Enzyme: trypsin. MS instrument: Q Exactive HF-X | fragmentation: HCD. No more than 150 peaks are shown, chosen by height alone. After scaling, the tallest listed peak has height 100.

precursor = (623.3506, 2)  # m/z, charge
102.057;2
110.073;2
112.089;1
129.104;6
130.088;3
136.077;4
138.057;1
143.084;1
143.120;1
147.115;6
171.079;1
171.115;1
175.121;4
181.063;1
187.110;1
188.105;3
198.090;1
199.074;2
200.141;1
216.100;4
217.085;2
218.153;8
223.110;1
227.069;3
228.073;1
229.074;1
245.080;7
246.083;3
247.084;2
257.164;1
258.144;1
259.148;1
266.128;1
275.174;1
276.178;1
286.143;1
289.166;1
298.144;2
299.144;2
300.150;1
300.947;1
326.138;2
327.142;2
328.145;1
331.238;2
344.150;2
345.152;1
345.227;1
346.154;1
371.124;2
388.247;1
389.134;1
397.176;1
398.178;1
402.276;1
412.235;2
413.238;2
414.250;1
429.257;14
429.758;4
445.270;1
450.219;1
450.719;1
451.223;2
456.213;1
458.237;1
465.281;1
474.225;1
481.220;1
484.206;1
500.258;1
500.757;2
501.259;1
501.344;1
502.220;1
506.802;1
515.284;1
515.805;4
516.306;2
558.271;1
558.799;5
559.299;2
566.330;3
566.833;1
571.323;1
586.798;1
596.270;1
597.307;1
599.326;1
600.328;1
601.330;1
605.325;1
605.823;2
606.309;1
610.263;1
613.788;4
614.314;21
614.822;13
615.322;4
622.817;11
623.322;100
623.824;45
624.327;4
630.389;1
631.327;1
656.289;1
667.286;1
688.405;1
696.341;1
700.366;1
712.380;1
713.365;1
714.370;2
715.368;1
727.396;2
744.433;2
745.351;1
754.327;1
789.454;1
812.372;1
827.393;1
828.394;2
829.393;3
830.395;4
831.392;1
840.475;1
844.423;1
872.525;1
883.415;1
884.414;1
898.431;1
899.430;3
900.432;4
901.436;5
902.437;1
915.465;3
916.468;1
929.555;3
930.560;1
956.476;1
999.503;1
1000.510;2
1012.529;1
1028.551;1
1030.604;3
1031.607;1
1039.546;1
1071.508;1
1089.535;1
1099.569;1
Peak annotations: 147.12 y1 +K; 218.15 y2 +A; 331.24 y3 +I; 402.28 y4 +A; 501.34 y5 +V; 630.39 y6 +E; 744.43 y7 +N; 872.53 y8 +K; 929.56 y9 +G; 465.28 y9²⁺; 1030.60 y10 +T; 515.81 y10²⁺; 566.33 y11²⁺ +T; 216.10 b2 +NT; 745.35 b7; 844.42 b8 +V; 915.47 b9 +A; 458.24 b9²⁺; 1028.55 b10 +I; 129.10 y1-H2O; 130.09 y1-NH3; 200.14 y2-H2O; 506.80 y10-H2O²⁺; 198.09 b2-H2O; 199.07 b2-NH3; 827.39 b8-NH3; 898.43 b9-NH3; 188.11 a2; 102.06 E immonium; 516.31 y10²⁺+i; 566.83 y11²⁺+i; 916.47 b9+i; 930.56 y9+i; 1031.61 y10+i
Match: NTTGKNEVAIAK
Est. probability: 0.99
Mods: none
Intensity explained: 16%
Bonds covered: 11 of 11
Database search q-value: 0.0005
Organism: Leuconostoc gelidum
Cleavage: one end was not made by the enzyme
Order taken from the database: none